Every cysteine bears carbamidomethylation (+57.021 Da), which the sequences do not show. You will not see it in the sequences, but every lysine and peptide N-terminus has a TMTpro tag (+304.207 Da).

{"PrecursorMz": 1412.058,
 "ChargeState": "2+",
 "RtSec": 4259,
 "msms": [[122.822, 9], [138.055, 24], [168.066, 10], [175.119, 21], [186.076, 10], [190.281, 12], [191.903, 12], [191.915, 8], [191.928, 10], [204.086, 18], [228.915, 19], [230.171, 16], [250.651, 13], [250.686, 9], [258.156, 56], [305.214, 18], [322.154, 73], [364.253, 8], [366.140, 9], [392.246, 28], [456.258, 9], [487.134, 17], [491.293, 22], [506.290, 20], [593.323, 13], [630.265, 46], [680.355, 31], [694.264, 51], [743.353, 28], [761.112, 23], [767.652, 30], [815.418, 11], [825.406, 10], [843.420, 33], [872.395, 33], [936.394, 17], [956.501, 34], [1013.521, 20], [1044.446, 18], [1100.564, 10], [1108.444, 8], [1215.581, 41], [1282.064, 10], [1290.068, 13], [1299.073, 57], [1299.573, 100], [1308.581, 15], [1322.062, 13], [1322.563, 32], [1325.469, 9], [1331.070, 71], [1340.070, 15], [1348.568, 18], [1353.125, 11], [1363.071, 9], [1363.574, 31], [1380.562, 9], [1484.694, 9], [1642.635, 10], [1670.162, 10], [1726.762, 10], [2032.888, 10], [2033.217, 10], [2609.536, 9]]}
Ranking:
- SNSSYLGSDEM[+15.9949]GS[+79.9663]GDELPCDM[+15.9949]R, probability 98%
Modifications: oxidation on M11, phosphorylation on S13 and oxidation on M21
Calculated mass: 2822.1043 Da
Intensity explained: 47%
Bonds covered: 14 of 21
Measured neutral mass: 2822.101 Da
Residues the ladder does not order: E10-S13, G14-D15, E16-L17, P18-D20
Marked peaks: y1 = 175.119, y2-CH4SO = 258.156, whole tag = 305.214, y2 = 322.154, a1 = 364.253, b1 = 392.246, b2 = 506.290, b3 = 593.323, y5-CH4SO = 630.265, b4 = 680.355, y5 = 694.264, y6-CH4SO = 743.353, a5 = 815.418, b5-H2O = 825.406, b5 = 843.420, y7-CH4SO = 872.395, y7 = 936.394, b6 = 956.501, b7 = 1013.521, y9-CH4SO = 1044.446, b8 = 1100.564, y9 = 1108.444, b9 = 1215.581, parent-H3PO4 2+ = 1363.071, b12-CH4SO = 1484.694

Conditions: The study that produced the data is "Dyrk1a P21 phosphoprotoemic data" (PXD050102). The sample analysed here came from Mus musculus. Experimental condition: material: whole brain; time: postnatal day 21; extract: phosphopeptide immunoaffinity enrichment. The protein sample was treated with trypsin for digestion. Fragmentation: HCD; instrument: Orbitrap Fusion.